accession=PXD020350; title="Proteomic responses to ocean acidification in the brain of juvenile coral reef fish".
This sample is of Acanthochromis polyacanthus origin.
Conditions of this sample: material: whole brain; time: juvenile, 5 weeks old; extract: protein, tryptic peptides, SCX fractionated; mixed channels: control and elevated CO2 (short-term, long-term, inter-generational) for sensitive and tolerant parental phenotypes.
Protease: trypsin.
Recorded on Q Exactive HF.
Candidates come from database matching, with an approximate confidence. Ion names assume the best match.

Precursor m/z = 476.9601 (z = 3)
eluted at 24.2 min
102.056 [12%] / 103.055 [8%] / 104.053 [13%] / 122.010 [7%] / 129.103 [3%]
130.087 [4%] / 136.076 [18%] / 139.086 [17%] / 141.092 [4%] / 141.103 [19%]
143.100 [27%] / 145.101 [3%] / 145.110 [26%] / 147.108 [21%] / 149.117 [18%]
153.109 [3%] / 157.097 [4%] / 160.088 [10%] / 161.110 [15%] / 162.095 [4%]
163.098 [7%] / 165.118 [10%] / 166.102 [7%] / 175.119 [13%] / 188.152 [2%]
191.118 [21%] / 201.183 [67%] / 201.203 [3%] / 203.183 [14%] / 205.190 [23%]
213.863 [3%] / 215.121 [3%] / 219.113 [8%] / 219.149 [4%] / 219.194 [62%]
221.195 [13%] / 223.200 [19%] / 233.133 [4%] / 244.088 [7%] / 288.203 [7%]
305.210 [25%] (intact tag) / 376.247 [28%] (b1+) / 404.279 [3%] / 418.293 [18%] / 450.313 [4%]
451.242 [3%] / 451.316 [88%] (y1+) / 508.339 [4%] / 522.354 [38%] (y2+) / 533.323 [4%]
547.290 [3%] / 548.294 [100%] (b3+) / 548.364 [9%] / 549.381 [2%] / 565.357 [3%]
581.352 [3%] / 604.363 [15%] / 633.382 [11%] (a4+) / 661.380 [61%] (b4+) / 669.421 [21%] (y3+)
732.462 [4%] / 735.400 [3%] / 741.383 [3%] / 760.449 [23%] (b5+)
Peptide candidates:
1. [+304.2054]-AGDLVFAK[+304.2054] (very high)
Mods: an iTRAQ 8-plex tag on the N-terminus and an iTRAQ 8-plex tag on K8
Formula: C52[13C]14H109N15[15N]2O17
Calculated monoisotopic mass: 1427.8598 Da
Bond coverage: 6 of 7
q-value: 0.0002
Observed mass: 1427.858 Da